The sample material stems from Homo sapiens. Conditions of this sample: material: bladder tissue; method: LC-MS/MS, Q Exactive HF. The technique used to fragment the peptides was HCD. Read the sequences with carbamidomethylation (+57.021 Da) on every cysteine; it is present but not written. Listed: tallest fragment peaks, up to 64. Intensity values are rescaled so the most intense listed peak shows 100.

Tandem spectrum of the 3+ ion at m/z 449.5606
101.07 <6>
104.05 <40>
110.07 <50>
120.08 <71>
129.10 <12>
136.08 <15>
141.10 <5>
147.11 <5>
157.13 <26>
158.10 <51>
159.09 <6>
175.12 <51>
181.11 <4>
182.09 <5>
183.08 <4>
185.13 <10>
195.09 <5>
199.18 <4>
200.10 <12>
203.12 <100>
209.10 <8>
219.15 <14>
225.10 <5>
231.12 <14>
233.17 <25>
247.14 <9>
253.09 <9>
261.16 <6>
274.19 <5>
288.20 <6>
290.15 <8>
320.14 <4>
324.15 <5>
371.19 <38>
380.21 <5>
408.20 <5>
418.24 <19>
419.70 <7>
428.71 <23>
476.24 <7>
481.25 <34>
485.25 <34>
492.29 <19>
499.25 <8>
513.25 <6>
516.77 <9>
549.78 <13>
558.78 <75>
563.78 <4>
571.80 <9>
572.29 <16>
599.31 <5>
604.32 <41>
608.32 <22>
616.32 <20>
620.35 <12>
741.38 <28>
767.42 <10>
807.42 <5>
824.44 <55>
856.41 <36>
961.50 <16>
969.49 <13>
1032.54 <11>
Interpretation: MVFLDHWKDR
ID confidence: 99%
Formula: C62H91N17O15S | Calculated mass: 1345.6601 Da | Precursor error: -0.1 ppm | Organism: Homo sapiens | Precursor neutral mass: 1345.660 Da | Order not fixed by the main ion series: none
Marked peaks: imm(M) 104.05 | imm(H) 110.07 | imm(F) 120.08 | imm(W) 159.09 | y1 175.12 | a2 203.12 | int. VF-CO 219.15 | int. DH-CO 225.10 | b2 231.12 | int. FL-CO 233.17 | int. VF 247.14 | int. DH 253.09 | int. FL 261.16 | y2 290.15 | int. HW 324.15 | y5++ 371.19 | y3 418.24 | y6-H2O++ 419.70 | y6++ 428.71 | y7-H2O++ 476.24 | y7++ 485.25 | int. FLDH 513.25 | y8-H2O++ 549.78 | y8++ 558.78 | y9-H2O++ 599.31 | y4 604.32 | y9++ 608.32 | y5 741.38 | y6 856.41 | y7 969.49
Probably co-isolated: LAQAHGFQGFLR, 3+, precursor 448.91. Ions: b2 185.13 | y2 288.20 | y4 492.29 | y5 620.35 | y6 767.42 | y7 824.44 | y8 961.50 | y9 1032.54